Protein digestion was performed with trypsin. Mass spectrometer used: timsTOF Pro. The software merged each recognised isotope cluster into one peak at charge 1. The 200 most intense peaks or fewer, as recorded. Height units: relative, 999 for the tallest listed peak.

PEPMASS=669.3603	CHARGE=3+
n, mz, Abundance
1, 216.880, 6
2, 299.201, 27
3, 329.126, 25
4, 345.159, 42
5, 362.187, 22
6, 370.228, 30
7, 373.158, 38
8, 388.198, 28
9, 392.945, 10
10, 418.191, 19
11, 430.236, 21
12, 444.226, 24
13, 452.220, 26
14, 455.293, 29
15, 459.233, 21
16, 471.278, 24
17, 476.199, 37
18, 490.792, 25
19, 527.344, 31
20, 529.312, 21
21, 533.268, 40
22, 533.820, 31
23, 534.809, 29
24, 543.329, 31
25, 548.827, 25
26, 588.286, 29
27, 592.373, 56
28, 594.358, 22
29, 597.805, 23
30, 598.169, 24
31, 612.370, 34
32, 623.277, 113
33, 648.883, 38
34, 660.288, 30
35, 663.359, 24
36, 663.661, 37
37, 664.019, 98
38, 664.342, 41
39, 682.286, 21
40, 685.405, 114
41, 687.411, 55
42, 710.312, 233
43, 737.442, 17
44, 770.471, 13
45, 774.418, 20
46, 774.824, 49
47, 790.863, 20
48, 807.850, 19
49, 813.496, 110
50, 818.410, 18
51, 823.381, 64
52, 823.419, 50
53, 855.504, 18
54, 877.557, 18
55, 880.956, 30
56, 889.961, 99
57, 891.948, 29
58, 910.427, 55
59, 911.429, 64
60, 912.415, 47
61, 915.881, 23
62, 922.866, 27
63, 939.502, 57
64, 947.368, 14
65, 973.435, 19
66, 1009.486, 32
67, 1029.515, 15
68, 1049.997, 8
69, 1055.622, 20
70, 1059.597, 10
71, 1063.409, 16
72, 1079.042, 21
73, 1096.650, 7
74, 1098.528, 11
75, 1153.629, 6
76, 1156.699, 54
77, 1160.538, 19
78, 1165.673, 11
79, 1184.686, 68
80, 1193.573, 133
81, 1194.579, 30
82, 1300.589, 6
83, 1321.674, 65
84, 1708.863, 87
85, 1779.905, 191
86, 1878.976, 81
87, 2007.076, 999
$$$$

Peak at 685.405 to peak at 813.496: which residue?
It works out to 128.091, which fits lysine (K) (residue mass 128.095).

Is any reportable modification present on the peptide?
Yes. Reportable: carbamidomethylation on C4 and deamidation on N15.

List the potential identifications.
KVAC(+57.02)LIKPSVSISFN(+0.98)GER - 0.90

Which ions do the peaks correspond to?
710.312	y6
1193.573	y11
685.405	b6
623.277	y5
813.496	b7
889.961	y16^2
1321.674	y12
911.429	y8 13C
823.381	y7
939.502	y17^2
910.427	y8
345.159	int AC(+57.02)L
648.883	b12^2
476.199	y4
1009.486	y9
880.956	y16-H2O^2
1194.579	y11 13C
588.286	y11-H2O^2
299.201	b3
548.827	b10^2
490.792	b9-NH3^2
444.226	int VAC(+57.02)L
663.359	prec-H2O^3
459.233	b4
774.418	y14^2
1165.673	b11-H2O
1096.650	b10

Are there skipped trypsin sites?
1, namely after K1.